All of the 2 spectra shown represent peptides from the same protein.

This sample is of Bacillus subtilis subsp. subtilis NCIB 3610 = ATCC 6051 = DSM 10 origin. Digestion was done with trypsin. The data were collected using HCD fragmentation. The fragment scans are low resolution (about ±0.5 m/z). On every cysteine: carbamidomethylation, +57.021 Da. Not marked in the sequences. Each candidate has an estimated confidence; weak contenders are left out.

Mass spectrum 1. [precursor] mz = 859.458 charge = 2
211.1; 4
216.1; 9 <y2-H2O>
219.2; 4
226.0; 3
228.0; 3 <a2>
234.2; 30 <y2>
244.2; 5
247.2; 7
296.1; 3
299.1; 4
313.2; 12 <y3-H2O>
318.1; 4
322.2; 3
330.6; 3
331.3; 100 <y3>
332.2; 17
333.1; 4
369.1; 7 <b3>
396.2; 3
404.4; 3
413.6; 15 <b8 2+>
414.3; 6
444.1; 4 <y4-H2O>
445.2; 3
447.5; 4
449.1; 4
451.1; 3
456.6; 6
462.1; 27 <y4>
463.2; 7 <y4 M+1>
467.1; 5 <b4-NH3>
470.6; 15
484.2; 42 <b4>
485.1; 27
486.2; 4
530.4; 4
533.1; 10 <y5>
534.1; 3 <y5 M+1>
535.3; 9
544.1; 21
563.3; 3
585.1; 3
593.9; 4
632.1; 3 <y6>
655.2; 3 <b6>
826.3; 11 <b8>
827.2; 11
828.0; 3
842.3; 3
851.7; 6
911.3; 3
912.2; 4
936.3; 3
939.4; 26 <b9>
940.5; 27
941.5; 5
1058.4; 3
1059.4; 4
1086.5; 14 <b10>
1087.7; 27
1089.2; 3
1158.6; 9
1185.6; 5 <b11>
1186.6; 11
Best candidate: RVIDGNNGLFVAMPSK
How sure: almost certain, 99%
Other possibilities: none

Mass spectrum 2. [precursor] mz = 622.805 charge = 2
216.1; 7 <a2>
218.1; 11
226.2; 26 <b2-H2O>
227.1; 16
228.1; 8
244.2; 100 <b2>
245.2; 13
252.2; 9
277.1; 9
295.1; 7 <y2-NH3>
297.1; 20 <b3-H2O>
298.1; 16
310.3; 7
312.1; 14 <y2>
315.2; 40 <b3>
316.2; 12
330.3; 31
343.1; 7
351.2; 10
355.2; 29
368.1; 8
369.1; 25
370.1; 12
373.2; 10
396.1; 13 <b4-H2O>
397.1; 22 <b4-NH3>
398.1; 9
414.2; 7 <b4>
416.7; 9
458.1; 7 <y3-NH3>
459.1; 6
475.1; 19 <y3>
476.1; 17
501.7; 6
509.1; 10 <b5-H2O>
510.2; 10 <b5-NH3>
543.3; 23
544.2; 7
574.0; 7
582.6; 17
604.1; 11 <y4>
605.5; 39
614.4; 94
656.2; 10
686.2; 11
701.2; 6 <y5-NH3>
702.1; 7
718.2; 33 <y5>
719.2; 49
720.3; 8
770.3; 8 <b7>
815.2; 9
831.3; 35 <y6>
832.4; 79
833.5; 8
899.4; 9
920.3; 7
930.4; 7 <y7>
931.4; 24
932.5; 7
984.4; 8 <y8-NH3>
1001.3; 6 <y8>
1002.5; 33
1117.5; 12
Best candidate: QDAVLNEYHR
How sure: almost certain, 99%
Other possibilities: none

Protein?
Putative septation protein SpoVG (spoVG, P28015).

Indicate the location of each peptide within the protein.
RVIDGNNGLFVAMPSK (35-50), QDAVLNEYHR (73-82).

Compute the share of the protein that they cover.
27%, that is 26 of 97 residues.